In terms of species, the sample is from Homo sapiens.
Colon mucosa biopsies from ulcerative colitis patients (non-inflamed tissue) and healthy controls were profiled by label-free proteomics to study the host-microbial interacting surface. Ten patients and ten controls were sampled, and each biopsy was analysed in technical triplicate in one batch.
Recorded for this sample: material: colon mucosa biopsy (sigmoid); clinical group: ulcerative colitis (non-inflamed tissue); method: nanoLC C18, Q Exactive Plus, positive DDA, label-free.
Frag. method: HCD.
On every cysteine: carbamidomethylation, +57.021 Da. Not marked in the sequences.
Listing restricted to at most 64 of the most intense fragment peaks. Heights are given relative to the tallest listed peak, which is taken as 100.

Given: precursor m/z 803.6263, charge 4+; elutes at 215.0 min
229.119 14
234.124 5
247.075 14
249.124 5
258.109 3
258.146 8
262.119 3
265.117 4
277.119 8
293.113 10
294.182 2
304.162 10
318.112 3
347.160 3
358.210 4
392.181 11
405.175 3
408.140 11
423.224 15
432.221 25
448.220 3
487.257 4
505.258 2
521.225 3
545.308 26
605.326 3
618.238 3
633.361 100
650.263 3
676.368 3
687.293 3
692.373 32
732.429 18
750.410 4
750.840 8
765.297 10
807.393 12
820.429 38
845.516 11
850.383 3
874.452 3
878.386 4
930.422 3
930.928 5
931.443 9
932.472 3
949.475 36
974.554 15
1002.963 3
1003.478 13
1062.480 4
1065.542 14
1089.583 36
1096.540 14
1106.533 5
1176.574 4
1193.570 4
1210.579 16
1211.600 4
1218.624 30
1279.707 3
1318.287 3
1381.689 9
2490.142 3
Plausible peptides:
1) KFTLDCTHPVEDGIMDAANFEQFLQER | 99%
Modifications: only the fixed ones | Formula: C140H211N37O46S2 | Mass error: +0.3 ppm | Share of listed intensity explained: 37% | Backbone bonds with an ion: 13 of 26 | Protein: Large ribosomal subunit protein eL22 (RPL22, P35268) | Protein positions: 20-46 | Precursor neutral mass: 3210.476 Da | Residues whose order the peaks leave open: K1-D5, C6-H8, P9-G13, M15-D16, E26-R27
Labelled peaks:
mz,ion
304.162,y2
432.221,y3
545.308,y4
692.373,y5
820.429,y6
949.475,y7
1096.540,y8
1210.579,y9
605.326,b5
1003.478,b8
750.840,b13 2+
807.393,b14 2+
930.422,b16 2+
1193.570,y9-NH3
258.109,internal DAA
318.112,internal MDA
405.175,internal FEQ
930.928,b16 2+ 13C